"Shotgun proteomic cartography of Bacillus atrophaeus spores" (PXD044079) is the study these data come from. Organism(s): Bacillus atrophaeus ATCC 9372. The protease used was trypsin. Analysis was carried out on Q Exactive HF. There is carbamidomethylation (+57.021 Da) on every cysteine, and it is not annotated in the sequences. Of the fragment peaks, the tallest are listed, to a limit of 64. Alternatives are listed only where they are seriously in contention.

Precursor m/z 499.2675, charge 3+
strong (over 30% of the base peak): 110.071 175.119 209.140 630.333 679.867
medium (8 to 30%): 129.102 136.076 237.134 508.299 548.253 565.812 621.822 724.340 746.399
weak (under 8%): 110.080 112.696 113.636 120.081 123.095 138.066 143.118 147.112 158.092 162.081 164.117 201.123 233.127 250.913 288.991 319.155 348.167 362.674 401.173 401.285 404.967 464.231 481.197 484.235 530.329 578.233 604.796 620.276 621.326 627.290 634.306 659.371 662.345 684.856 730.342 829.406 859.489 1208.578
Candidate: HVEDRLSEELLR [confident, 99%]
Mods: none; Molecular formula: C63H106N20O22; Calculated monoisotopic mass: 1494.7791 Da; Matched intensity: 78%; Cleavages seen: 11 of 11; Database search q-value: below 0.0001; Protein: ClpC (BATR1942_19040, A0ABN3ZFB9); Precursor neutral mass: 1494.781 Da; Order not fixed by the main ion series: none
Labelled peaks: y1+ 175.119; y3+ 401.285; y4+ 530.329; y5+ 659.371; y6+ 746.399; y7+ 859.489; y8++ 508.299; y9++ 565.812; y10++ 630.333; y11++ 679.867; b2+ 237.134; b4+ 481.197; b5++ 319.155; b9++ 548.253; b10+ 1208.578; b10++ 604.796; y1-NH3+ 158.092; y10-H2O++ 621.326; y10-NH3++ 621.822; b3-H2O+ 348.167; b5-NH3+ 620.276; a2+ 209.140; int. LS 201.123; imm H 110.071